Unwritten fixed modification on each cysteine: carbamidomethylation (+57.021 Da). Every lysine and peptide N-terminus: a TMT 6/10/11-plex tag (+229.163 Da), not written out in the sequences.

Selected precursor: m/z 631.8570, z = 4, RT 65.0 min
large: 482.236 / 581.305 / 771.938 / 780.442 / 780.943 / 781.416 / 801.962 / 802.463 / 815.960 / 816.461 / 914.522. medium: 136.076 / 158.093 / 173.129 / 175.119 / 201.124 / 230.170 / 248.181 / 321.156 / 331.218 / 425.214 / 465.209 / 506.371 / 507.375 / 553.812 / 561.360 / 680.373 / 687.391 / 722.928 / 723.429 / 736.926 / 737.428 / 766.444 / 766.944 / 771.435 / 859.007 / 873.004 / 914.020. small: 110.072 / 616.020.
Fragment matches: [(175.12, "y1 +R"), (425.21, "y3 +SY"), (482.24, "y4 +G"), (581.31, "y5 +V"), (680.37, "y6 +V"), (781.42, "y7 +T"), (331.22, "b1 +T"), (553.81, "b8++"), (687.39, "b11++ +PIG"), (736.93, "b12++ +V"), (780.44, "b13++ +S"), (815.96, "b14++ +A"), (158.09, "y1-NH3"), (321.16, "y2-NH3"), (465.21, "y4-NH3"), (771.44, "b13-H2O++"), (914.02, "b16-H2O++"), (173.13, "internal-TV-CO"), (201.12, "internal-TV"), (136.08, "imm(Y)"), (230.17, "whole tag"), (737.43, "b12++ isotope"), (771.94, "b13-H2O++ isotope"), (780.94, "b13++ isotope"), (816.46, "b14++ isotope")]
Hits:
#1 TYGTNAIRPIGVSAITVVGSYR | almost certain
Mods: only the fixed ones
Elemental formula: C110[13C]4H187N30[15N]O33
Calculated monoisotopic mass: 2523.4012 Da
Precursor error: -0.9 ppm
Share of listed intensity explained: 71%
Cleavages seen: 12 of 21
Protein: Uncharacterized protein (Synpcc7942_1434, Q31NA5)
Location: 116-137

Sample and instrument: The sample originates from Synechococcus elongatus PCC 7942 = FACHB-805. Recorded for this sample: strain: PCC 7942; method: TMT labelling, nanoLC-MS/MS Q Exactive HF-X, HCD DDA; mixed conditions: uninduced, 2 h induced, 4 h induced degron system (3 replicates each). Proteolysis was carried out with trypsin.